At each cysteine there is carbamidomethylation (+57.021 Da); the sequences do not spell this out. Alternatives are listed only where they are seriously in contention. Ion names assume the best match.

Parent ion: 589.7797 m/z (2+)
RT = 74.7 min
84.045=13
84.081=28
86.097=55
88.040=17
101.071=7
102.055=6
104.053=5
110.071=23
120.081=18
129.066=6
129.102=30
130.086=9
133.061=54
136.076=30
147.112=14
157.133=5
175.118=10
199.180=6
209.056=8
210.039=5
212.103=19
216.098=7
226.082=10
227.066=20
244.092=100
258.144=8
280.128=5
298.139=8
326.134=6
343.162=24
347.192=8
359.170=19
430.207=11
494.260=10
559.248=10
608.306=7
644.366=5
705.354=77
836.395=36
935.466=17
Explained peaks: 147.112 [y1+]; 347.192 [y3+]; 494.260 [y4+]; 608.306 [y5+]; 705.354 [y6+]; 836.395 [y7+]; 935.466 [y8+]; 244.092 [b2+]; 343.162 [b3+]; 129.102 [y1-H2O+]; 130.086 [y1-NH3+]; 258.144 [y2-H2O+]; 226.082 [b2-H2O+]; 227.066 [b2-NH3+]; 326.134 [b3-NH3+]; 88.040 [a1+]; 216.098 [a2+]; 212.103 [int PN]; 359.170 [int PNF]; 430.207 [int PNFA]; 559.248 [int PNFAE]; 84.045 [Imm-E-H2O]; 84.081 [Imm-K-NH3]; 101.071 [Imm-Q]; 102.055 [Imm-E]; 104.053 [Imm-M]; 120.081 [Imm-F]
Peptide: DQVMPNFAEK 0.99
Mods: none
Elemental formula: C51H79N13O17S
Calculated monoisotopic mass: 1177.5438 Da
Precursor mass error: +0.9 ppm
Backbone bonds with an ion: 7 of 9
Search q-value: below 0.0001
Species: Mytilus edulis
Neutral mass: 1177.545 Da
Order not shown by the fragments: D1-Q2, A8-E9

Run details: The sample derives from Mytilus edulis. The sample: material: digestive gland mitochondria; extract: phosphoprotein enrichment; treatment: hypoxia-reoxygenation (10 min anoxia, 15 min reoxygenation). Proteins were proteolysed with trypsin. Spectra from Q Exactive.